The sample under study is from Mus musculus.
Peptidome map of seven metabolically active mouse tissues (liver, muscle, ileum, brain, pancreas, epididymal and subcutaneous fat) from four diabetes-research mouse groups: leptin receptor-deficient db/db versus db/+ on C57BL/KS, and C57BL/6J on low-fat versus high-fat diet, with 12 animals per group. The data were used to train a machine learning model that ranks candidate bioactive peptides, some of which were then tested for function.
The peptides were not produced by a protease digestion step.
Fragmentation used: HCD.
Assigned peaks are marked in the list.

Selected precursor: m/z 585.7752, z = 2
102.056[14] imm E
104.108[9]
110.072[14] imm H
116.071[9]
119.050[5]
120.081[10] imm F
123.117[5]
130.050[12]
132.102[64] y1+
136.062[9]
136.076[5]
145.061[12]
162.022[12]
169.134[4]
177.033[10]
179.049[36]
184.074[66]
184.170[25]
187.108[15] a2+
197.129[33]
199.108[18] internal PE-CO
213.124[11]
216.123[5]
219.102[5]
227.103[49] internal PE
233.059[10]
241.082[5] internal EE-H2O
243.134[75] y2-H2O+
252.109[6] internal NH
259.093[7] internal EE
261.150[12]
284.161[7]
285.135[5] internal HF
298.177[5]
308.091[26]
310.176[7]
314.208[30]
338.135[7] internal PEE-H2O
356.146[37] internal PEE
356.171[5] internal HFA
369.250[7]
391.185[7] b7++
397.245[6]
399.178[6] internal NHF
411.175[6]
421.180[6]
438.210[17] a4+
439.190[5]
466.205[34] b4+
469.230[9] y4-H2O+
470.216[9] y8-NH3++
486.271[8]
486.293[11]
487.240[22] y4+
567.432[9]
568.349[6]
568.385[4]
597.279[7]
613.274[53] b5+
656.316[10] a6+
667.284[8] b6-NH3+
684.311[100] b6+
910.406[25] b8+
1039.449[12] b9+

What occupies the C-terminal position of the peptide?
It is leucine or isoleucine (L/I).

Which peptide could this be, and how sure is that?
- DVNHFAPEEL (0.99)

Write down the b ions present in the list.
b4, b5, b6, b7, b8 and b9.

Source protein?
Heat shock protein beta-1 (Hspb1, P14602), residues 104 to 113.